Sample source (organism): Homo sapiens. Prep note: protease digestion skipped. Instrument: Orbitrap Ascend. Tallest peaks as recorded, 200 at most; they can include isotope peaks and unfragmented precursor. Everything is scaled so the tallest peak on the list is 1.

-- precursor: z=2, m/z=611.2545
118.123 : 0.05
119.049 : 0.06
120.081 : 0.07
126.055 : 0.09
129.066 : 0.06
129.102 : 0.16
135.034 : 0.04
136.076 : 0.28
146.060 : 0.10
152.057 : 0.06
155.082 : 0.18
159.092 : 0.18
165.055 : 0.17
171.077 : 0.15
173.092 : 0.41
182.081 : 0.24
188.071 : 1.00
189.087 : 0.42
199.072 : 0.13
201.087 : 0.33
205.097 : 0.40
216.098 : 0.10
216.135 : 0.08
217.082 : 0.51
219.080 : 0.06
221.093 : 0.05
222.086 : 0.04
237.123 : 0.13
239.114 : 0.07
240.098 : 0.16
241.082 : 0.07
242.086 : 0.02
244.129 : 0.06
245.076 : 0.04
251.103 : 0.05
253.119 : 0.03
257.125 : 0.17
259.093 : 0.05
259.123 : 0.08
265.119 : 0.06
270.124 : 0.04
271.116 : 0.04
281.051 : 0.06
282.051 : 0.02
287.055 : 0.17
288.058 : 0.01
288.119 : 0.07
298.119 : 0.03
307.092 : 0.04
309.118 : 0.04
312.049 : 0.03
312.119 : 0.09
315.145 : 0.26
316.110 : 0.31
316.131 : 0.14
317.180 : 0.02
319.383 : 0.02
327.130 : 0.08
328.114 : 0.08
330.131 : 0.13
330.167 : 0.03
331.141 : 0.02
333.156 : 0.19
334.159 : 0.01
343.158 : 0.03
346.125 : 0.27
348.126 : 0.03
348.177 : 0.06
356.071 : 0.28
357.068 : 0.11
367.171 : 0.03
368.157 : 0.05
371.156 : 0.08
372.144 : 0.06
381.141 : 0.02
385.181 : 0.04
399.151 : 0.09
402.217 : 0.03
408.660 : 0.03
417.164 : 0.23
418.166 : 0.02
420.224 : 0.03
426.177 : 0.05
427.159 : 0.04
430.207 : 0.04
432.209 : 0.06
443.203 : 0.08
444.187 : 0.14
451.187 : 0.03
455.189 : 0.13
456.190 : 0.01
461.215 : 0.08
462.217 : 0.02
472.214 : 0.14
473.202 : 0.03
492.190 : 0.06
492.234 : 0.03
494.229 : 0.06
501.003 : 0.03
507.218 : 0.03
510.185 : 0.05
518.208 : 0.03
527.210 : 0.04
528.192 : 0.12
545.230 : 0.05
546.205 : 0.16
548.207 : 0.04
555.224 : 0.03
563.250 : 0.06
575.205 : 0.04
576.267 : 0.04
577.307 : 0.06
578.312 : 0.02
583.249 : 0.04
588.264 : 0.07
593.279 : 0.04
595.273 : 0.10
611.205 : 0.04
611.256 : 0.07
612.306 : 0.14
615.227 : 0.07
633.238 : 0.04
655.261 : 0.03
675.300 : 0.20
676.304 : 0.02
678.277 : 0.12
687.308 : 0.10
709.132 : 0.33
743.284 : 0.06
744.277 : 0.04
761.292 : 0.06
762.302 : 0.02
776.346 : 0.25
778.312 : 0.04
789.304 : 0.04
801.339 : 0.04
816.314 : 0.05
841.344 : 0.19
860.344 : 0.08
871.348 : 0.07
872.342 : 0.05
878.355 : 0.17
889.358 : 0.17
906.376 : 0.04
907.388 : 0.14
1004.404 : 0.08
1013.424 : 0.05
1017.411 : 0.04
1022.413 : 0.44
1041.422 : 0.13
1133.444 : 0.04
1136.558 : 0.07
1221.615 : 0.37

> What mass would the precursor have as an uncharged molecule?
1220.494 Da, from (m/z − 1.00728) × 2.

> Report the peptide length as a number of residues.
Residue count: 10.

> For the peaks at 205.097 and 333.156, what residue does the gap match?
The residue matching the gap of 128.059 is glutamine (Q), residue mass 128.059.

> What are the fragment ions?
159.092 imm W, 189.087 a2, 199.072 b2-18, 205.097 y1, 217.082 b2, 288.119 internal AES, 312.119 internal EEA-18, 315.145 y2-18, 316.131 y2-17, 328.114 b3-18, 330.131 internal EEA, 333.156 y2, 334.159 y2+i, 346.125 b3, 385.181 internal QQQ, 399.151 b4-18, 417.164 b4, 418.166 b4+i, 443.203 y3-18, 444.187 y3-17, 461.215 y3, 462.217 y3+i, 472.214 internal SQQQ, 473.202 internal ESQQ, 518.208 a5, 528.192 b5-18, 546.205 b5, 611.256 precursor^2, 615.227 b6-18, 633.238 b6, 743.284 b7-18, 761.292 b7, 762.302 b7+i, 871.348 b8-18, 889.358 b8, 1017.411 b9

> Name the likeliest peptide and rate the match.
SEEAESQQQW, probability 0.99